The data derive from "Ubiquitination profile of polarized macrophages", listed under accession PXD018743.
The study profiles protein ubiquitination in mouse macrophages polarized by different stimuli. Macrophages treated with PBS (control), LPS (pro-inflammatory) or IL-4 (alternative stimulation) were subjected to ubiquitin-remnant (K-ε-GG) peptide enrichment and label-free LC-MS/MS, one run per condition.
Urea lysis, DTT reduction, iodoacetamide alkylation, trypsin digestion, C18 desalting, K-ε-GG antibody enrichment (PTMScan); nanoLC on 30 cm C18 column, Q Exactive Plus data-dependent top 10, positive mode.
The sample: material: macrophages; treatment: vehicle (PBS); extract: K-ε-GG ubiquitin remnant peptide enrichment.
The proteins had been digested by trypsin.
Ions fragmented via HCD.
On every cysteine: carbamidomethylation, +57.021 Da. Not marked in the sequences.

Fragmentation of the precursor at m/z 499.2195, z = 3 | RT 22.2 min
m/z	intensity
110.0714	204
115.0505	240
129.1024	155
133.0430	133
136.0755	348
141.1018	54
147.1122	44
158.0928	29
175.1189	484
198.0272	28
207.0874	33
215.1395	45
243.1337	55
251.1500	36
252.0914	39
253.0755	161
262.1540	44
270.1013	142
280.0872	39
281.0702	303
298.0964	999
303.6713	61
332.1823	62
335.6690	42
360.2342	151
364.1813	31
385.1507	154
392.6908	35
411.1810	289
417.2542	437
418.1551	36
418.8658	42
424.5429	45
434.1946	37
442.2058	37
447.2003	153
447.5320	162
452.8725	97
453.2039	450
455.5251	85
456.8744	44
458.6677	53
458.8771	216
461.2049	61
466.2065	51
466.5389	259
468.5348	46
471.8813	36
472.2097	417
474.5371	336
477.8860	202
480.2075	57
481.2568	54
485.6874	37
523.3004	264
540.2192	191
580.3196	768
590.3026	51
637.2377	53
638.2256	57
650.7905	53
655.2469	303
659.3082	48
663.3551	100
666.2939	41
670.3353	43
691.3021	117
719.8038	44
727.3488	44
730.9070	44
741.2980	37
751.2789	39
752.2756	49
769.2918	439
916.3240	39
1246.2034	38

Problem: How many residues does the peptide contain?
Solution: Its length is 10 residues.

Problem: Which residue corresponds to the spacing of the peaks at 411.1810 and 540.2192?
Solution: With a residue mass of 129.0426, glutamate (E) matches the gap of 129.0382.

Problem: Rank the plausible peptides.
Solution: CHLEDNM[Oxidation]YK[GG]R
Estimated confidence: 99%
Next best: n/a

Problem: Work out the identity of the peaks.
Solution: 110.0714 = imm(H); 133.0430 = a1; 136.0755 = imm(Y); 158.0928 = y1-NH3; 175.1189 = y1; 215.1395 = int LE-CO; 243.1337 = int LE; 251.1500 = int HL; 270.1013 = a2; 280.0872 = b2-H2O; 298.0964 = b2; 332.1823 = y4-CH4SO++; 364.1813 = y4++; 385.1507 = b6++; 411.1810 = b3; 417.2542 = y2; 458.6677 = b7++; 477.8860 = p-CH4SO+++; 540.2192 = b4; 580.3196 = y3; 637.2377 = b5-H2O; 655.2469 = b5; 659.3082 = y9-H2O++; 663.3551 = y4-CH4SO; 727.3488 = y4; 741.2980 = a6; 751.2789 = b6-H2O; 769.2918 = b6; 916.3240 = b7

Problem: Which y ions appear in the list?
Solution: y1, y2, y3 and y4.